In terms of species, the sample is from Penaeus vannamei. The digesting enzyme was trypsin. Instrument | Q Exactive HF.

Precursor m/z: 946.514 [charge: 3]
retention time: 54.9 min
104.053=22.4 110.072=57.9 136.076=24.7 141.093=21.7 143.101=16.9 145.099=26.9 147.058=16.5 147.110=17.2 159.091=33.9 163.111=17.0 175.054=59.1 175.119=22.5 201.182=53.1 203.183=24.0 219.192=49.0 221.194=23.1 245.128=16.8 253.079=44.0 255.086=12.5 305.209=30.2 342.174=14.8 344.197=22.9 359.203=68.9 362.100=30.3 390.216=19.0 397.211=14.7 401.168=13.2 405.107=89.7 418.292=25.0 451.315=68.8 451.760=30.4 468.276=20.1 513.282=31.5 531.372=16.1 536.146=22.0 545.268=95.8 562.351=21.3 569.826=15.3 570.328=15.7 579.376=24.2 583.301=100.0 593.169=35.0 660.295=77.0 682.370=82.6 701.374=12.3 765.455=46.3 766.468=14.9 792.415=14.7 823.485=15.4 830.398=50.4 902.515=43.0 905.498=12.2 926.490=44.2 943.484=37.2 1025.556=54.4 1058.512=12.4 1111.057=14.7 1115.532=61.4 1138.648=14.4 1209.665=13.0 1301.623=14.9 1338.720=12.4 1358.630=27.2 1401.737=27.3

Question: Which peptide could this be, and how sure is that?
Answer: {"[iTRAQ8plex]-YDVPFVLAEVNADVVHWQK[iTRAQ8plex]": 0.99}

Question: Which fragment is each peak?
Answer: 110.072 -> immonium H, 136.076 -> immonium Y, 159.091 -> immonium W, 344.197 -> VPF internal, 451.315 -> y1, 451.760 -> y4^2, 468.276 -> b1, 562.351 -> y2-NH3, 579.376 -> y2, 583.301 -> b2, 682.370 -> b3, 765.455 -> y3, 902.515 -> y4, 926.490 -> b5, 1025.556 -> b6, 1138.648 -> b7, 1338.720 -> b9

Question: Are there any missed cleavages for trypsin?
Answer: None were missed.

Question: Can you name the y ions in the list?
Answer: y1, y2, y3 and y4.